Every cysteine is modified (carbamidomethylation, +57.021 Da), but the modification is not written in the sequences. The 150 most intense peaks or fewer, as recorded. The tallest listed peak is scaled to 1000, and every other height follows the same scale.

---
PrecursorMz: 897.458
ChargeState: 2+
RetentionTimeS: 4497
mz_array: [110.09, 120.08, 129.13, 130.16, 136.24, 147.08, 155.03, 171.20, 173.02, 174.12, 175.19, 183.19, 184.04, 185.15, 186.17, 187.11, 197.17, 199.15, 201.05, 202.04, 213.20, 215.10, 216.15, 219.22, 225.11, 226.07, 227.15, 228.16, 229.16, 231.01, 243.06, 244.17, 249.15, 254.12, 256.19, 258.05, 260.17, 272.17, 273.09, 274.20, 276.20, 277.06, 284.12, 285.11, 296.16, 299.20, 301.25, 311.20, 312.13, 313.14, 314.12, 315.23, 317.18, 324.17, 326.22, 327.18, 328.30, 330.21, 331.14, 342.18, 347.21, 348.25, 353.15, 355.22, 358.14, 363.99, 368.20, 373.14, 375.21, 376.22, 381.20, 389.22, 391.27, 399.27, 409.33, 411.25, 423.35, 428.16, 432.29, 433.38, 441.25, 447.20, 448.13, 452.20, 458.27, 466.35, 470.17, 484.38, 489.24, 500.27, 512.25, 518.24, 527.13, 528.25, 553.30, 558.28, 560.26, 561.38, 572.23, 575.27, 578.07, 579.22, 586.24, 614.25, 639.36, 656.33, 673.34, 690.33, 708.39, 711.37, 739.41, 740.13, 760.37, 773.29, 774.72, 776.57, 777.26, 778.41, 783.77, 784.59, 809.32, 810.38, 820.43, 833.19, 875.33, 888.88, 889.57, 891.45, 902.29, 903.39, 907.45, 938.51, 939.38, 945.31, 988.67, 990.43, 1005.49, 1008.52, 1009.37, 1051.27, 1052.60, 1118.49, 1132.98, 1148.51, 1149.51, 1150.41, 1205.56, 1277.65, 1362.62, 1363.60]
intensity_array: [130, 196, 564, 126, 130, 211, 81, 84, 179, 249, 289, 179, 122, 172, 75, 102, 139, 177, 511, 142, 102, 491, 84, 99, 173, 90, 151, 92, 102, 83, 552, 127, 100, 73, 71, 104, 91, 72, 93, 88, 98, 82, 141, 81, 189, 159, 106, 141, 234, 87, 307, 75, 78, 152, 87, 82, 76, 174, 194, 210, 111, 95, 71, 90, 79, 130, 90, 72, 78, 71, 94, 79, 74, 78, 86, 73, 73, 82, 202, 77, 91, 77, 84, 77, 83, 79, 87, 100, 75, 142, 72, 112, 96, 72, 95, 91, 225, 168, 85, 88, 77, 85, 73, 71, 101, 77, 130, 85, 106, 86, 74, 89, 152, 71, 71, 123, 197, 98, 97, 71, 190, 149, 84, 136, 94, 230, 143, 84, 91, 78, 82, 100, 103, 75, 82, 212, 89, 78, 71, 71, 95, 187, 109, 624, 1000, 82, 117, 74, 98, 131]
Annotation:
120.08,imm F
175.19,y1+
215.10,a2+
225.11,b2-H2O+
243.06,b2+
272.17,a3+
432.29,y4+
433.38,y4+ isotope
518.24,b4+
690.33,y6-H2O+
708.39,y6+
809.32,y7+
938.51,y8+
1148.51,y10+
1362.62,b11+
Peptide: ELGW(diox)KPLETFESGIR (0.85)
Modifications: dioxidation on W4
Bonds covered: 8 of 14
Residues whose order the peaks leave open: E1-L2, G3-W4, P6-L7, F10-E11, S12-I14

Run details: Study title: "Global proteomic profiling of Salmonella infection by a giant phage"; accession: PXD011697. In terms of species, the sample is from Salmonella phage SPN3US. Sample details: material: cells; medium: M9CA medium with glucose. Proteins were digested with trypsin. Data acquired on Orbitrap Fusion Lumos. Fragments were measured at unit resolution, so match them within 0.5 m/z.